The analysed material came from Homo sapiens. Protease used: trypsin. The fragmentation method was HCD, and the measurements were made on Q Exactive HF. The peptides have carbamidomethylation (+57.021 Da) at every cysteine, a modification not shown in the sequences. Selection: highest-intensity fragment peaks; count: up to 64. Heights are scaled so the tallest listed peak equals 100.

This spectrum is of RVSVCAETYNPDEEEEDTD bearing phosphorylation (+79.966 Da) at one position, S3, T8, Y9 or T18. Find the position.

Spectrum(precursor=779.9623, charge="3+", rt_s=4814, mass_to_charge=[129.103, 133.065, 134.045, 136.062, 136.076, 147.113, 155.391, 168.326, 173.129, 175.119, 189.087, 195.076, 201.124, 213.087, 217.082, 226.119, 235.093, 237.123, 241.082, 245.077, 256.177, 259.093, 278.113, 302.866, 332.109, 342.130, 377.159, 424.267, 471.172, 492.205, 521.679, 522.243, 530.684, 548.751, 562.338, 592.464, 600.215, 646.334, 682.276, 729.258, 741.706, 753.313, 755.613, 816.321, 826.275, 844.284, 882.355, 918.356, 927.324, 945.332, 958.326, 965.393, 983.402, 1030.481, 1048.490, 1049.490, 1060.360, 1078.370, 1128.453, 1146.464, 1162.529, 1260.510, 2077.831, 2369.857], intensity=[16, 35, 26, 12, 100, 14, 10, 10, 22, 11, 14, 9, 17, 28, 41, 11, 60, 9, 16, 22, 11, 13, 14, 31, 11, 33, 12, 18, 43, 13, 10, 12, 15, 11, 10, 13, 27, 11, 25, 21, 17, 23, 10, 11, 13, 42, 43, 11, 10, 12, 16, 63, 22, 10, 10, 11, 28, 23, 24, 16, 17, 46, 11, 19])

It is S3, and not T8, that fits b(5) at 682.276, b(6) at 753.313 and b(7) at 882.355. With the modification on S3 there is a fit to b(5) at 682.276, b(6) at 753.313 and b(7) at 882.355; with it on Y9 there is not. S3 accounts for y(2) at 235.093, b(7) at 882.355 and b(10) at 1260.510, which T18 cannot do. Site: S3. Peptide: RVS[+79.9663]VCAETYNPDEEEEDTD.

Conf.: confident
Assigned peaks: 134.045 y(1) | 136.076 imm(Y) | 213.087 internal-PD | 217.082 y(2)-18 | 235.093 y(2) | 241.082 internal-EE-18 | 245.077 internal-DE | 256.177 b(2) | 259.093 internal-EE | 278.113 internal-YN | 332.109 y(3)-18 | 342.130 internal-PDE | 377.159 b(6)^2 | 424.267 b(4)-98 | 471.172 internal-PDEE | 492.205 b(8)^2 | 522.243 b(4) | 600.215 internal-PDEEE | 682.276 b(5) | 729.258 internal-PDEEEE | 753.313 b(6) | 882.355 b(7) | 965.393 b(8)-18 | 983.402 b(8) | 1048.490 b(9)-98 | 1049.490 b(9)-98 M+1 | 1060.360 y(9)-18 | 1078.370 y(9) | 1128.453 b(9)-18 | 1146.464 b(9) | 1162.529 b(10)-98 | 1260.510 b(10)